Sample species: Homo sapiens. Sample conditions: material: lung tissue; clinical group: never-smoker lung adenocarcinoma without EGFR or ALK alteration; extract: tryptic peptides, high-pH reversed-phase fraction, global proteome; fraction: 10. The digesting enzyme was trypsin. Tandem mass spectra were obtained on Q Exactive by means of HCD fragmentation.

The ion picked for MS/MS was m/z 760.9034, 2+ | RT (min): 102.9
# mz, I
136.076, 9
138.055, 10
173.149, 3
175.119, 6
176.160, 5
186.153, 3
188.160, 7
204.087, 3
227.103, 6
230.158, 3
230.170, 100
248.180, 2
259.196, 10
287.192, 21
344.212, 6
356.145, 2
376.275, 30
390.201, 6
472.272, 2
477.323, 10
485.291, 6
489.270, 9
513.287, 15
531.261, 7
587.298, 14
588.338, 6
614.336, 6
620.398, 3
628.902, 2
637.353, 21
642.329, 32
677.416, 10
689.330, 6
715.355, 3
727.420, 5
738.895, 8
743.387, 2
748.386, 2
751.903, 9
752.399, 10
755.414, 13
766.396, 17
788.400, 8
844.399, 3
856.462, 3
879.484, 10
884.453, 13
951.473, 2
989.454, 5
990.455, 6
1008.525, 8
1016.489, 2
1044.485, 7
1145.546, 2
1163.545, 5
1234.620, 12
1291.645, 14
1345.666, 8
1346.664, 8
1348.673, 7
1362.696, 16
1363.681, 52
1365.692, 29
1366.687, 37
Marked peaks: {"y1 +K[+229.1629]": 376.275, "y2 +T": 477.323, "y3 +C[+57.0215]": 637.353, "y4 +E": 766.396, "y5 +I": 879.484, "y6 +E": 1008.525, "y8 +PE": 1234.620, "b1 +[+229.1629]-G": 287.192, "b3 +PE": 513.287, "b4 +E": 642.329, "b5 +I": 755.414, "b6 +E": 884.453, "b7 +C[+57.0215]": 1044.485, "y4-H2O": 748.386, "a1": 259.196, "a3": 485.291, "a4": 614.336, "a5": 727.420, "a6": 856.462, "a7": 1016.489, "prec-H2O 2+": 751.903, "prec-NH3 2+": 752.399, "int. PEE": 356.145, "tag ion": 230.170}
Suggested sequence: [+229.1629]-GPEEIEC[+57.0215]TK[+229.1629]
Match probability: 99%
Modifications: a TMT 6/10/11-plex tag on the N-terminus, carbamidomethylation on C7 and a TMT 6/10/11-plex tag on K9
Molecular formula: C59[13C]8H111N13[15N]2O22S
Precursor mass error: -2.3 ppm
Matched intensity: 51%
Backbone bonds with an ion: 7 of 8
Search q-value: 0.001
Protein: Beta-2-glycoprotein 1 (APOH, P02749)
Residues: 242-250
Organism: Homo sapiens
Measured neutral mass: 1519.792 Da
Order not fixed by the main ion series: P2-E3